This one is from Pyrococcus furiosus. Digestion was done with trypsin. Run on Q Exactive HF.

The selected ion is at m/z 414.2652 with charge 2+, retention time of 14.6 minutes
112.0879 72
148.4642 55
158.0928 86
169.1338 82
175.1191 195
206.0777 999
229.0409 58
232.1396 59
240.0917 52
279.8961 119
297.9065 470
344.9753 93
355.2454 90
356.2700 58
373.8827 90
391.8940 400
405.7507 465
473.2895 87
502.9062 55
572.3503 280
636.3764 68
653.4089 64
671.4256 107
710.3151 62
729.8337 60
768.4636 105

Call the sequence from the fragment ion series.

With m/z 414.2652 and charge 2+, the precursor has a neutral mass of 826.516 Da.

Reading the y ions from the C-terminus, with water plus a proton (19.018) as the start:
y1 175.1191: +156.1013 = R
y2 232.1396: +57.0205 = G
y4 473.2895: +241.1499 = perhaps L/I + Q (order unknown)
y5 572.3503: +99.0608 = V
y6 671.4256: +99.0753 = V
Remainder from the last y ion to MH+: 156.10 = R

Series: b; read from: N-terminus; start: a proton (1.007):
b? 355.2454: +354.2381 = a gap of unknown composition
b? 653.4089: +298.1635 = a gap of unknown composition
Step from the last b ion to MH+ less water: 156.10 = R

Putting the steps together: RVV[241.1499]GR. This is not a full sequence.

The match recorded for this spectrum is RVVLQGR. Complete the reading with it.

241.1499 Da is LQ, whose residues add up to 241.143.
The whole peptide comes to 826.514 Da, against 826.516 measured.

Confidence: near certain
Fragment matches: 175.1191 [y1], 232.1396 [y2], 473.2895 [y4], 572.3503 [y5], 671.4256 [y6], 355.2454 [b3], 653.4089 [b6], 158.0928 [y1-NH3], 636.3764 [b6-NH3], 405.7507 [precursor-NH3^2], 112.0879 [immonium R-NH3]